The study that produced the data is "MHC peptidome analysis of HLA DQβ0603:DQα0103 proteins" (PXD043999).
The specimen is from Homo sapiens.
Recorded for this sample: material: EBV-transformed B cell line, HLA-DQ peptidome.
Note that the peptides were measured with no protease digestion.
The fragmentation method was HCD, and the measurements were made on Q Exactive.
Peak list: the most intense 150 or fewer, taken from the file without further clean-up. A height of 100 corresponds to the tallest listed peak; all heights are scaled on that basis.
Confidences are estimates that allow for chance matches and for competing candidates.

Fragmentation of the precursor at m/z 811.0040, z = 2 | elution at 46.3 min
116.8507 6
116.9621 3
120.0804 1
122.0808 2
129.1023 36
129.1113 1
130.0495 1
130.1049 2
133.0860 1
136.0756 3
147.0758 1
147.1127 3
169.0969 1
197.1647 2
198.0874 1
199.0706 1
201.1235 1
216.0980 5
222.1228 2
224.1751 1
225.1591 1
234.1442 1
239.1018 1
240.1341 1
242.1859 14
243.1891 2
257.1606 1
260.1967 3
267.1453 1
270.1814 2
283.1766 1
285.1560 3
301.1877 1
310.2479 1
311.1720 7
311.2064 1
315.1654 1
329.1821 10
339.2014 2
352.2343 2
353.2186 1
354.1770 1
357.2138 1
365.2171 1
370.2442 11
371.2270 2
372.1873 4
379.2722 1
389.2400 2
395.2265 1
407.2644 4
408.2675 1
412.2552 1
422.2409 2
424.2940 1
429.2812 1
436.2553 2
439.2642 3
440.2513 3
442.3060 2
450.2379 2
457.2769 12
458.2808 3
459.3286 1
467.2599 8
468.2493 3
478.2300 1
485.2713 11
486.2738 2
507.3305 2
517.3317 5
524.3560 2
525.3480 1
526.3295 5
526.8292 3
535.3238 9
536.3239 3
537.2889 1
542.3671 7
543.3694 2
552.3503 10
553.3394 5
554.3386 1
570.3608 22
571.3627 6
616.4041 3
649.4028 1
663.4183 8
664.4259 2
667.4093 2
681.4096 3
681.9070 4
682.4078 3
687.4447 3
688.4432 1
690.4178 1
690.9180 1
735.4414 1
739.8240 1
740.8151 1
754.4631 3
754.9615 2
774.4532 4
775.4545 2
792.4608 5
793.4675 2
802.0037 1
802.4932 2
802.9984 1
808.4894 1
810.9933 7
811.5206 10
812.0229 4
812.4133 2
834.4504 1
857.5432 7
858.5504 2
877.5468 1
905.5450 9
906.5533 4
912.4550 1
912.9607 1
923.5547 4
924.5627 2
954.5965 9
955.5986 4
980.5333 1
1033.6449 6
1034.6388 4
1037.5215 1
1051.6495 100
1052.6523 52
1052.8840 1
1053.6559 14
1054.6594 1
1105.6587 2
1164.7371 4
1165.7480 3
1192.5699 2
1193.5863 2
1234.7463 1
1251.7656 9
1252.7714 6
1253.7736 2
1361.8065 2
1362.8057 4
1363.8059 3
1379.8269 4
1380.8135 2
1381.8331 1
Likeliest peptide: LKQSLPPGLAVKELK
Match confidence: 99%
Modifications: none
Elemental formula: C75H133N19O20
Precursor mass error: -2.5 ppm
Share of listed intensity explained: 73%
Bond coverage: 13 of 14
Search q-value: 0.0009
Species: Homo sapiens
Measured neutral mass: 1619.993 Da
Fragment matches: 129.1023 [y1-H2O] | 130.1049 [y1-H2O iso1] | 147.1127 [y1] | 198.0874 [QS-H2O internal] | 201.1235 [SL internal] | 216.0980 [QS internal] | 224.1751 [b2-H2O] | 225.1591 [b2-NH3] | 242.1859 [b2] | 243.1891 [b2 iso1] | 257.1606 [KQ internal] | 260.1967 [y2] | 311.1720 [QSL-H2O internal] | 329.1821 [QSL internal] | 339.2014 [PGLA internal] | 352.2343 [b3-H2O] | 353.2186 [b3-NH3] | 357.2138 [VKE internal] | 365.2171 [LPPG internal] | 370.2442 [b3] | 371.2270 [y3-H2O] | 389.2400 [y3] | 395.2265 [SLPP internal] | 429.2812 [a4] | 436.2553 [PPGLA internal] | 439.2642 [b4-H2O] | 440.2513 [b4-NH3] | 457.2769 [b4] | 458.2808 [b4 iso1] | 517.3317 [y4] | 526.3295 [y10^2] | 526.8292 [y10^2 iso1] | 535.3238 [PPGLAV internal] | 536.3239 [PPGLAV internal iso1] | 542.3671 [a5] | 543.3694 [a5 iso1] | 552.3503 [b5-H2O] | 553.3394 [b5-NH3] | 554.3386 [b5-NH3 iso1] | 570.3608 [b5] | 571.3627 [b5 iso1] | 616.4041 [y5] | 649.4028 [b6-H2O] | 667.4093 [b6] | 681.4096 [b13^2] | 681.9070 [y13-NH3^2] | 682.4078 [y13-NH3^2 iso1] | 687.4447 [y6] | 688.4432 [y6 iso1] | 690.4178 [y13^2] | 690.9180 [y13^2 iso1] | 754.4631 [y14^2] | 754.9615 [y14^2 iso1] | 802.0037 [prec-H2O^2] | 802.4932 [prec-NH3^2] | 802.9984 [prec-NH3^2 iso1] | 857.5432 [y8] | 858.5504 [y8 iso1] | 954.5965 [y9] | 955.5986 [y9 iso1] | 1033.6449 [y10-H2O] | 1051.6495 [y10] | 1052.6523 [y10 iso1] | 1053.6559 [y10 iso2] | 1054.6594 [y10 iso3] | 1164.7371 [y11] | 1165.7480 [y11 iso1] | 1234.7463 [y12-NH3] | 1251.7656 [y12] | 1252.7714 [y12 iso1] | 1253.7736 [y12 iso2] | 1361.8065 [b13] | 1362.8057 [y13-NH3] | 1363.8059 [y13-NH3 iso1] | 1379.8269 [y13]